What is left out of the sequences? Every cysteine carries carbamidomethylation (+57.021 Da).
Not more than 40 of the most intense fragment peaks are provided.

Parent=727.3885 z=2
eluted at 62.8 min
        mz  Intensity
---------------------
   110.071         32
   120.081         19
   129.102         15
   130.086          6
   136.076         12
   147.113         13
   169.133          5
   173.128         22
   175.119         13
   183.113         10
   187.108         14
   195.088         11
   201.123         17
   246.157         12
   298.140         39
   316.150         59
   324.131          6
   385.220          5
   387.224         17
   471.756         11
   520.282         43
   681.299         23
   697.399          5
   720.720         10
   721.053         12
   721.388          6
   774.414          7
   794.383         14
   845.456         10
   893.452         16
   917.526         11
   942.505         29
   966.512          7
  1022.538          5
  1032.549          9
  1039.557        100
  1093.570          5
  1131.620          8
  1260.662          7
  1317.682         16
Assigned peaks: 147.113 [y1 +K] | 774.414 [y6] | 845.456 [y7 +A] | 942.505 [y8 +P] | 471.756 [y8(2+)] | 1039.557 [y9 +P] | 520.282 [y9(2+)] | 201.123 [b2 +VT] | 316.150 [b3 +D] | 129.102 [y1-H2O] | 130.086 [y1-NH3] | 1022.538 [y9-NH3] | 183.113 [b2-H2O] | 298.140 [b3-H2O] | 173.128 [a2] | 681.299 [internal PPAWND]
Rank 1: VTDVPPAWNDIVK
Match confidence: high
Alternative assignments: -
Mods: none
Molecular formula: C67H104N16O20
Mass error: +0.8 ppm
Explained intensity: 60%
Bond coverage: 7 of 12
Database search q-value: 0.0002
Observed mass: 1452.762 Da
Cleavage: one end was not made by the enzyme
Residues whose order the peaks leave open: V1-T2, W8-V12

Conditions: Enzymatic digestion was performed using trypsin. MS instrument: Orbitrap Exploris 480 | fragmentation: HCD.